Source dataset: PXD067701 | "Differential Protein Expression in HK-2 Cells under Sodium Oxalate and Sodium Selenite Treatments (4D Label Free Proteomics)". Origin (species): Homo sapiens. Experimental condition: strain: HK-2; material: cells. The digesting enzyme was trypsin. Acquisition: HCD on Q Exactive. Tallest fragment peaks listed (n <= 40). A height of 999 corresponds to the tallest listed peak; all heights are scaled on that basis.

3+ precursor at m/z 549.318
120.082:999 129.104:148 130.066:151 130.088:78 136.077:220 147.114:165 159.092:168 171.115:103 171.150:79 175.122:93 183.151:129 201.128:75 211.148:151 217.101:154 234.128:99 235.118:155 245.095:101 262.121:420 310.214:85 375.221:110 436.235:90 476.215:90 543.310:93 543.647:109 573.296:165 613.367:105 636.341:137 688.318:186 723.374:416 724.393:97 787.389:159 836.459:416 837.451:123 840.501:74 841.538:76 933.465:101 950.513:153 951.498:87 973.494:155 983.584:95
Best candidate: HPLVLLSVVDHFNR (99%)
Monoisotopic mass: 1644.9100 Da
Explained intensity: 36%
Backbone bonds with an ion: 7 of 13
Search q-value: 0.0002
Source protein: 26S proteasome non-ATPase regulatory subunit 7 (PSMD7, P51665)
Position in protein: 12-25
Observed mass: 1644.932 Da
Specificity: one end was not made by the enzyme
Order not fixed by the main ion series: H1-P2, L3-L6, S7-V8, F12-N13
Peak annotations: 175.122 y_1, 436.235 y_3, 573.296 y_4, 688.318 y_5, 787.389 y_6, 973.494 y_8, 235.118 b_2, 841.538 b_8-18, 543.310 precursor-18(3+), 543.647 precursor-17(3+), 310.214 PLV internal, 120.082 imm(F)